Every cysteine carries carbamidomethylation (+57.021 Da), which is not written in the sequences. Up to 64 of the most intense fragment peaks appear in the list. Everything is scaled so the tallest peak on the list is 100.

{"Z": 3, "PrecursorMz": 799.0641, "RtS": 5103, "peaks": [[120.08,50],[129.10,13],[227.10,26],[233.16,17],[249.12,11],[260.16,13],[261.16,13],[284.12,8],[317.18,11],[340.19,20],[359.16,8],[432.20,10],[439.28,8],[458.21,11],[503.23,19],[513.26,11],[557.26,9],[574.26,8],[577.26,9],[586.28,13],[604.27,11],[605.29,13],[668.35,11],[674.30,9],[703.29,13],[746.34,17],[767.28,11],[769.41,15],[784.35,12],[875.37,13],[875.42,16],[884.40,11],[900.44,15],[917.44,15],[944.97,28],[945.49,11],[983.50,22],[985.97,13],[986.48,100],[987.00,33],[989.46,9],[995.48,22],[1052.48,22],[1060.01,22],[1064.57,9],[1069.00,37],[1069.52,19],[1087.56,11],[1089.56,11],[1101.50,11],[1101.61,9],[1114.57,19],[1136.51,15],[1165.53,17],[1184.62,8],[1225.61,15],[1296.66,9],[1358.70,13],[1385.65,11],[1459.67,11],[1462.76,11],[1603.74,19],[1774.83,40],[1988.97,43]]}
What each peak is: 120.08 = immonium F | 260.16 = y(3) | 359.16 = internal DATA | 432.20 = b(4) | 503.23 = b(5) | 604.27 = b(6) | 746.34 = b(8) | 985.97 = b(19)-H2O++ | 986.48 = b(19)-NH3++ | 1060.01 = b(20)-NH3++ | 1064.57 = y(10) | 1069.52 = b(11)-H2O | 1087.56 = b(11) | 1774.83 = b(17) | 1988.97 = b(19)
Candidates, best first:
* GKMDATAAELVDERDTALTFLGA 0.90
PTMs: none | Molecular formula: C102H167N27O37S | Calculated mass: 2394.1737 Da | Mass error: -1.3 ppm | Matched intensity: 35% | Bond coverage: 9 of 22 | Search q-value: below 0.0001 | Neutral mass: 2394.170 Da

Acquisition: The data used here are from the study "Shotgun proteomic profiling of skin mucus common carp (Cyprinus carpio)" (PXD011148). Sample from Cyprinus carpio. Experimental condition: material: skin mucus; treatment: Ichthyophthirius multifiliis exposure by cohabitation; time: 1 day post-exposure; group: exposed 1 day. Digestion of the proteins employed trypsin. The mass spectrometer was TripleTOF 5600.